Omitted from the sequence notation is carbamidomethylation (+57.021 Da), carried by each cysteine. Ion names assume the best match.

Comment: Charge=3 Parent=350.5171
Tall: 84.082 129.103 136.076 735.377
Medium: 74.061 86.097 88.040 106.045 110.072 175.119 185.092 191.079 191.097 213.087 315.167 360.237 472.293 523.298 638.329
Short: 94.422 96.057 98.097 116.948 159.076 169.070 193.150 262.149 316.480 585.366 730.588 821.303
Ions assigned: {"175.119": "y1 +R", "360.237": "y3 +GK", "523.298": "y4 +Y", "262.149": "y4^2", "638.329": "y5 +D", "735.377": "y6 +P", "315.167": "b3 +KAD", "84.082": "imm(K-NH3)", "88.040": "imm(D)", "136.076": "imm(Y)"}
Peptide: KADPDYGKR (almost certain)
Modifications: none
Elemental formula: C45H72N14O15
Precursor mass error: -0.7 ppm
Backbone bonds with an ion: 5 of 8
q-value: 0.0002
Protein's organism: Streptomyces rimosus
Measured neutral mass: 1048.529 Da

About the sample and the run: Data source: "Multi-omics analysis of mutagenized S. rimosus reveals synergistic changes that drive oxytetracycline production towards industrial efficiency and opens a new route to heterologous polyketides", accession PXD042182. Species sampled: Streptomyces rimosus subsp. rimosus. Recorded for this sample: material: cells. Enzyme: trypsin. Instrument | Q Exactive HF. Fragment m/z values are singly charged equivalents where a charge could be assigned, and as recorded otherwise.